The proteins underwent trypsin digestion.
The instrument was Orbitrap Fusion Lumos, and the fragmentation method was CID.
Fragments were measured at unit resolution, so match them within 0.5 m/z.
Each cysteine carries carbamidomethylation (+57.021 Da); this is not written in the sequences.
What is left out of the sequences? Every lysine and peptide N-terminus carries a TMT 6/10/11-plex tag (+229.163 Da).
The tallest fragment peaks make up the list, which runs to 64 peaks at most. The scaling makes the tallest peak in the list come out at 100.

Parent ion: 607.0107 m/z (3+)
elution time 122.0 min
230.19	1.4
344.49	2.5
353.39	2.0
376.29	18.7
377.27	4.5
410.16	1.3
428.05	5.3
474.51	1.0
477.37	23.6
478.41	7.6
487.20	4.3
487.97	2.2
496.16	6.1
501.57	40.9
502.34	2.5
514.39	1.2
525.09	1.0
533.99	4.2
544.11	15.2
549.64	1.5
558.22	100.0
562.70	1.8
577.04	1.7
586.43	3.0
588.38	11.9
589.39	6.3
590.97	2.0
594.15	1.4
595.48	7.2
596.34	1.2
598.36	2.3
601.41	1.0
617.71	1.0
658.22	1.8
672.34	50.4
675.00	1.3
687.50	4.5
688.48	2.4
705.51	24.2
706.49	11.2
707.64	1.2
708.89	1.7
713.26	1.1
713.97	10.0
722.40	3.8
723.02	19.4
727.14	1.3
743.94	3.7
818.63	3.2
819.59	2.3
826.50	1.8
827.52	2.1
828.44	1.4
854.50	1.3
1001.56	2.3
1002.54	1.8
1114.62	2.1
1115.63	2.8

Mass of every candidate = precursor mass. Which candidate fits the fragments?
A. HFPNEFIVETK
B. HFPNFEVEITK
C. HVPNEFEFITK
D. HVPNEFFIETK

Best fit: A
Count of matched b and y ions: 16 for A, 11 for B, 5 for C and 5 for D.

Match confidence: 99%
Assigned peaks:
* 558.22 = b7^2
* 672.34 = b9^2
* 501.57 = b6^2
* 705.51 = y4
* 477.37 = y2
* 376.29 = y1
* 588.38 = y3-H2O
* 706.49 = y4+i
* 478.41 = y2+i
* 428.05 = b5^2
* 377.27 = y1+i
* 687.50 = y4-H2O
* 722.40 = b10^2
* 818.63 = y5
* 1001.56 = b6
* 598.36 = b8-H2O^2
* 1114.62 = b7
* 1002.54 = b6+i